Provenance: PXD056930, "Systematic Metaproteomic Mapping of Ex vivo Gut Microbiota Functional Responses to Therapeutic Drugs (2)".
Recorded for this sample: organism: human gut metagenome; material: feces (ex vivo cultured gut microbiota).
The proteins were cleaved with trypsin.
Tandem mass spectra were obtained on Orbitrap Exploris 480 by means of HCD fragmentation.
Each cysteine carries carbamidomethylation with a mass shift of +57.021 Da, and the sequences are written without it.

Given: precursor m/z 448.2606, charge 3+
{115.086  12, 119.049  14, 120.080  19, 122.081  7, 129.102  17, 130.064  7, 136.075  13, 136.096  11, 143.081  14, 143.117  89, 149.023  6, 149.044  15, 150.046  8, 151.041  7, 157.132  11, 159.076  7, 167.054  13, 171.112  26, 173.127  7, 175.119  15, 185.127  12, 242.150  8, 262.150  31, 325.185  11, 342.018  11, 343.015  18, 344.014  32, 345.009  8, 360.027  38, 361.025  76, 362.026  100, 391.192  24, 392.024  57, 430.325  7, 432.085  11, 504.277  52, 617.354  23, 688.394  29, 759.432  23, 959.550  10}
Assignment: GIAAASLAAILESR, high
Mods: none
Elemental formula: C58H103N17O19
Precursor error: -1.2 ppm
Fragment assignments: a2 (143.117), b2 (171.112), y1 (175.119), b3 (242.150), y2 (262.150), y3 (391.192), y4 (504.277), y5 (617.354), y6 (688.394), y7 (759.432), y9 (959.550)